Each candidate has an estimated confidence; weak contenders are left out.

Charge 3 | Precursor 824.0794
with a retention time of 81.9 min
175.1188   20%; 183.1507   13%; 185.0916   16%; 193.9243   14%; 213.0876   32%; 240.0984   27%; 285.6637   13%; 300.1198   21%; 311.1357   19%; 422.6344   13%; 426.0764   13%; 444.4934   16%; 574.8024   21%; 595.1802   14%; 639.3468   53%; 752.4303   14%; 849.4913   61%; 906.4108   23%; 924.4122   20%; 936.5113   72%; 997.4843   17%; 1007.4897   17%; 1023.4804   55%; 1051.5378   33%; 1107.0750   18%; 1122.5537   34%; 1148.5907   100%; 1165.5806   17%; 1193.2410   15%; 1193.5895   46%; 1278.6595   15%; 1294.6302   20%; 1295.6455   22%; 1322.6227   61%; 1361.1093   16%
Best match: [-18.0106]-EQADSGRPTVVAEPDSPISTIYR [weak]
Assigned peaks: 1148.5907 is y10; 936.5113 is y8; 849.4913 is y7; 1322.6227 is b13; 1023.4804 is b10; 639.3468 is y5; 1193.5895 is b12; 1122.5537 is b11; 1051.5378 is y9; 213.0876 is internal-PD; 240.0984 is b2; 906.4108 is b9-18; 574.8024 is y10^2; 300.1198 is internal-PDS; 924.4122 is b9; 175.1188 is y1; 1294.6302 is a13; 311.1357 is b3; 1107.0750 is y21-18^2; 185.0916 is internal-SP; 752.4303 is y6

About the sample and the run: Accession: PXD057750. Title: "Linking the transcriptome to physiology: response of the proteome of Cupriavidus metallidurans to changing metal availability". Taxon: Cupriavidus metallidurans CH34. The sample: medium: Tris-buffered mineral salt medium with sodium gluconate. The enzyme used for digestion was trypsin. Instrument: Orbitrap Exploris 480 (fragmentation by HCD).